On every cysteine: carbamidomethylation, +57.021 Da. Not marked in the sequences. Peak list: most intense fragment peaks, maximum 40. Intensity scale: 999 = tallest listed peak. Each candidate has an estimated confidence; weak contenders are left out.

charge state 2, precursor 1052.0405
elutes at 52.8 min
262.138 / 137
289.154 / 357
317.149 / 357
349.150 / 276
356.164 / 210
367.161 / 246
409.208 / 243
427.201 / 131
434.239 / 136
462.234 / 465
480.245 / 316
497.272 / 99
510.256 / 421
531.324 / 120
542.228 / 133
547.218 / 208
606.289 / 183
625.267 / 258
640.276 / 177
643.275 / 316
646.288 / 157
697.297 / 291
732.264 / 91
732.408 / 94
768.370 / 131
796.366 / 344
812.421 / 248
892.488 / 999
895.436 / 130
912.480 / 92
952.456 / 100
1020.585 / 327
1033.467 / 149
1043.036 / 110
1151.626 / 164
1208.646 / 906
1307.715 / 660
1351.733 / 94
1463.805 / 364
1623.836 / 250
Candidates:
1. [Gln->pyro-Glu]-QPASLCGVVGMKPTYGLVSR | 99%
Formula: C92H151N25O27S2
Theoretical neutral mass: 2102.0653 Da
Mass error: +0.6 ppm
Explained intensity: 65%
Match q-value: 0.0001
Protein: Glutamyl-tRNA(Gln) amidotransferase subunit A (gatA, P73558)
Location: 177-196
Organism: Synechocystis sp.
Explained peaks: 349.150 (b4-H2O), 367.161 (b4), 462.234 (b5-H2O), 480.245 (b5), 531.324 (y5), 640.276 (b6), 697.297 (b7), 732.408 (y14^2+), 768.370 (a8), 796.366 (b8), 812.421 (y15^2+), 892.488 (y8), 895.436 (b9), 912.480 (y17^2+), 952.456 (b10), 1020.585 (y9), 1043.036 (parent-H2O^2+), 1151.626 (y10), 1208.646 (y11), 1307.715 (y12), 1463.805 (y14), 1623.836 (y15)

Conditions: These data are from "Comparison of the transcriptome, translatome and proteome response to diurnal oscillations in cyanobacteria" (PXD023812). Organism: Synechocystis sp. PCC 6803 substr. GT-I. Recorded for this sample: strain: PCC 6803 substrain GT-I; material: cells; medium: BG-11; setting: turbidostat photobioreactor, artificial day-night light regime, 7% CO2. Proteolysis: trypsin. Spectra were recorded on Q Exactive HF using HCD fragmentation.